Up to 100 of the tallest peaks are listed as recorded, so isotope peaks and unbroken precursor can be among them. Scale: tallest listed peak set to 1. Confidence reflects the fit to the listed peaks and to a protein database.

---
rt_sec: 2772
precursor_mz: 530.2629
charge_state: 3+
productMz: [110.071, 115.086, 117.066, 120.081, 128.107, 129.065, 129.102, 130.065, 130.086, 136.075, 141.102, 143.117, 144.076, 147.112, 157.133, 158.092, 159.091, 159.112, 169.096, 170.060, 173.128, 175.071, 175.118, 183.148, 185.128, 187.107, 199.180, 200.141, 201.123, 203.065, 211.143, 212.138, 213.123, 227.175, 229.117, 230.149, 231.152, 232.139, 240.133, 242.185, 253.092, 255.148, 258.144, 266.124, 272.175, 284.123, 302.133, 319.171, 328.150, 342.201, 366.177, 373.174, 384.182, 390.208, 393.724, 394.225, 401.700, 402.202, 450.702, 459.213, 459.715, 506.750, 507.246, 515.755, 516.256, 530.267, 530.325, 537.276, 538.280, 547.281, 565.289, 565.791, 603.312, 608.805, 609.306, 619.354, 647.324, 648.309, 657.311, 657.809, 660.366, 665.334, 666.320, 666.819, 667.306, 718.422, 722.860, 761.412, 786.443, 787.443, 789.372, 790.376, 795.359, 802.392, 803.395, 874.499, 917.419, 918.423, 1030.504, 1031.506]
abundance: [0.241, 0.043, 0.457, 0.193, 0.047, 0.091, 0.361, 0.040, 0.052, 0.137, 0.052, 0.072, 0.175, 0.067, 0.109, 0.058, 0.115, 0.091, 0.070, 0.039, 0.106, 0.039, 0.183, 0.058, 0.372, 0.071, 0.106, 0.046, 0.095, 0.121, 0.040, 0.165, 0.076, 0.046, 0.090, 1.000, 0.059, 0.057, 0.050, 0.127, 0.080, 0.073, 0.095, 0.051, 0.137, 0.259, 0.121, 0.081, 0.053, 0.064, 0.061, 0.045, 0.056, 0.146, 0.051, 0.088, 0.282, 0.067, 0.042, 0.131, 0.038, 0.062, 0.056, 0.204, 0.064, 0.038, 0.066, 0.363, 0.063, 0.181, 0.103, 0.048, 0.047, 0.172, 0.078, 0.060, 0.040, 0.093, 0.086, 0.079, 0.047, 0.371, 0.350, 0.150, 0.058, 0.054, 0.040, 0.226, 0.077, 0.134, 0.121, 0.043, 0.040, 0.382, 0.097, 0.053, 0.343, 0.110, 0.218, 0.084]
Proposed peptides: {"(+57.02)-SLDSVLDHQFASGR": "probable"}
Formula: C67H105N21O24 | Theoretical neutral mass: 1587.7641 Da | Precursor mass error: +1.7 ppm | Bonds covered: 13 of 13 | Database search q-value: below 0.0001 | From protein: 40S ribosomal protein S8 (PTTT1_LOCUS1845, A0A8J9SD94) | Precursor neutral mass: 1587.767 Da
Peak assignments:
230.149 → a2
117.066 → a1
802.392 → y7
665.334 → y6
537.276 → y5
666.320 → y12^2+
917.419 → y8
401.700 → y7^2+
284.123 → int(DSV-H2O)
110.071 → immonium H
1030.504 → y9
515.755 → y9^2+
120.081 → immonium F
175.118 → y1
608.805 → y11^2+
666.819 → y12^2+ isotope
390.208 → y4
459.213 → y8^2+
302.133 → int(DSV)
203.065 → int(DS)
918.423 → y8 isotope
565.289 → y10^2+
803.395 → y7 isotope
258.144 → b2
201.123 → int(LD-CO)
648.309 → y6-NH3
159.112 → int(SV-CO)
229.117 → int(LD)
657.311 → y12-H2O^2+
1031.506 → y9 isotope
319.171 → y3
253.092 → int(DH)
657.809 → y12-H2O^2+ isotope
609.306 → y11^2+ isotope
187.107 → int(SV)
169.096 → int(SV-H2O)
402.202 → y7^2+ isotope
516.256 → y9^2+ isotope
538.280 → y5 isotope
506.750 → y9-H2O^2+
366.177 → int(LDH)
231.152 → a2 isotope
158.092 → y1-NH3
232.139 → y2
266.124 → int(HQ)
240.133 → b2-H2O
565.791 → y10^2+ isotope
373.174 → b3
450.702 → y8-NH3^2+
722.860 → y13^2+
647.324 → y6-H2O
175.071 → int(DS-CO)
459.715 → y8^2+ isotope

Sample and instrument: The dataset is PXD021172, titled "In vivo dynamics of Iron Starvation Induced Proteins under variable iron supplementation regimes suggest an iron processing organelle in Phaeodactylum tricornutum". The sample analysed here came from Phaeodactylum tricornutum. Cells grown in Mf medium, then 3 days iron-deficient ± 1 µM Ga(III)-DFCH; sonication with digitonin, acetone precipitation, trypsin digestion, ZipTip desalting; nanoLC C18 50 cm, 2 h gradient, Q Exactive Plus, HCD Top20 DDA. Sample details: material: cells. The digest was prepared with trypsin. Instrument for these spectra: Q Exactive Plus.